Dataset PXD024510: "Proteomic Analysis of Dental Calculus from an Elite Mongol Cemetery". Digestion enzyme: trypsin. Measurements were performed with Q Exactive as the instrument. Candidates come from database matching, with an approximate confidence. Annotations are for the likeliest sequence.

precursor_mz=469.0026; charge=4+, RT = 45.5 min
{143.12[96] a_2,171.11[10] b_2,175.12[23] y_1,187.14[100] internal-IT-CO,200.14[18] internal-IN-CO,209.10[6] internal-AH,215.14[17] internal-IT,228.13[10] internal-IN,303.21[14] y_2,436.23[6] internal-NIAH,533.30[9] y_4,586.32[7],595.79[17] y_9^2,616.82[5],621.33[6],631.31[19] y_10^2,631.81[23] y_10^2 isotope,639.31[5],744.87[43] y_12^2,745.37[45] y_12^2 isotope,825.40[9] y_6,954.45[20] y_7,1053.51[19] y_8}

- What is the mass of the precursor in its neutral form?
  1871.981 Da [(m/z − 1.00728) × 4].

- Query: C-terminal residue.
  Arginine, symbol R.

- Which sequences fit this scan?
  {"GITINIAHVEYETEKR": "high"}

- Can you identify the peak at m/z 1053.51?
  The m/z 1053.51 peak is y_8, meaning the last 8 residues (VEYETEKR), charge 1+.

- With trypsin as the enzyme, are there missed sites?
  missed=1; after K15.

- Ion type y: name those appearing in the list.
  y1, y2, y4, y6, y7, y8, y9, y10 and y12.